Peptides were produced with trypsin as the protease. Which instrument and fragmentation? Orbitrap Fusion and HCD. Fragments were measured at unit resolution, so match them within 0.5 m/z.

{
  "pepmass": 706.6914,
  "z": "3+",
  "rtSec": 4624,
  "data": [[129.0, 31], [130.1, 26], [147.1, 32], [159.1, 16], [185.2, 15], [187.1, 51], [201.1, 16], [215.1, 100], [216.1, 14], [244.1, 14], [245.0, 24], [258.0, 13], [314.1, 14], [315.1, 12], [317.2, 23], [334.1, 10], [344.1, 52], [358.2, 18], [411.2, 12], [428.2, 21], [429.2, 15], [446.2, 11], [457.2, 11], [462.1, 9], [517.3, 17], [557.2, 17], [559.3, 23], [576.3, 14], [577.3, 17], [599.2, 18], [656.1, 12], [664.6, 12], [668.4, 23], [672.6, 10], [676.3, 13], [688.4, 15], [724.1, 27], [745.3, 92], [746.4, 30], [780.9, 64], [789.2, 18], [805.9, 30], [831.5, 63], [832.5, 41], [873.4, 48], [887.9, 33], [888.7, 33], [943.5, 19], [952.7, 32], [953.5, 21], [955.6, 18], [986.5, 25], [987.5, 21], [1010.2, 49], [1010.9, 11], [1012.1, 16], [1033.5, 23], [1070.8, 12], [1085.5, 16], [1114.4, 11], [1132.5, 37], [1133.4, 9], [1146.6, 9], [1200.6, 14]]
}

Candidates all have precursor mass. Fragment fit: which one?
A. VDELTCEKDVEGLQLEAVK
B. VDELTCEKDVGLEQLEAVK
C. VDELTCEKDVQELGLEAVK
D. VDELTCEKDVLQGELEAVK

Answer: D
Matched b and y ions: 21 for A, 20 for B, 20 for C and 23 for D.

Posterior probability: 99%
Ion assignments: 129.0 -> y(1)-H2O, 147.1 -> y(1), 159.1 -> y(3)^2+, 187.1 -> a(2), 215.1 -> b(2), 317.2 -> y(3), 344.1 -> b(3), 428.2 -> y(4)-H2O, 446.2 -> y(4), 457.2 -> b(4), 517.3 -> b(9)^2+, 559.3 -> y(5), 688.4 -> y(6), 745.3 -> y(7), 746.4 -> y(7) 13C, 780.9 -> y(14)^2+ or b(14)^2+, 831.5 -> y(15)^2+, 873.4 -> y(8), 887.9 -> y(16)^2+, 952.7 -> y(17)^2+, 986.5 -> y(9) or b(18)^2+, 1010.2 -> y(18)^2+, 1033.5 -> b(9), 1085.5 -> y(10), 1132.5 -> b(10), 1133.4 -> b(10) 13C, 1200.6 -> y(11)